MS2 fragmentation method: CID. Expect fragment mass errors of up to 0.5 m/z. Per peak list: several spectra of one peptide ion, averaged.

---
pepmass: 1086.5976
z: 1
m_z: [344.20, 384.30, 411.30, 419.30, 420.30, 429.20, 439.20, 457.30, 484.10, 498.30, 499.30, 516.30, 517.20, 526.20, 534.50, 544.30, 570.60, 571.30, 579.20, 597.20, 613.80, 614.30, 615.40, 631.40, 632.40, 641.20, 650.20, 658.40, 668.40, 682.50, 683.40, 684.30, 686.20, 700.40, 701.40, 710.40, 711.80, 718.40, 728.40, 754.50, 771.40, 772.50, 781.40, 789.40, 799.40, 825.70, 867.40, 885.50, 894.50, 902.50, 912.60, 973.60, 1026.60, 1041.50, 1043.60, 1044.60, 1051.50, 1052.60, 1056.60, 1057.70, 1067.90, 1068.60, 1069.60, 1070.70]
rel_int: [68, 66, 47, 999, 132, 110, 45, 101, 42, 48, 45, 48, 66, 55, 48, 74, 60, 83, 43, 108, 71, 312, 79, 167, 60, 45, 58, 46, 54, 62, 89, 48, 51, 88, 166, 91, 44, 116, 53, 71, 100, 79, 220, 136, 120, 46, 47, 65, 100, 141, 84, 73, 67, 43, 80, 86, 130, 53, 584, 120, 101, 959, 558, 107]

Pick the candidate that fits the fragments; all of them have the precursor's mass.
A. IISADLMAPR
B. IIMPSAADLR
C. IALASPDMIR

It is C, IALASPDMIR. b and y ions matched: 3 for A, 6 for B and 10 for C.

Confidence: near certain
Annotation:
* 419.30 = y(3)
* 631.40 = y(5)
* 718.40 = y(6)
* 789.40 = y(7)
* 902.50 = y(8)
* 799.40 = b(8)
* 912.60 = b(9)
* 614.30 = y(5)-17
* 700.40 = y(6)-18
* 701.40 = y(6)-17
* 781.40 = b(8)-18
* 894.50 = b(9)-18
* 771.40 = y(7)-18 or a(8)
* 1068.60 = prec-18
* 420.30 = y(3)+i
* 615.40 = y(5)-17+i
* 632.40 = y(5)+i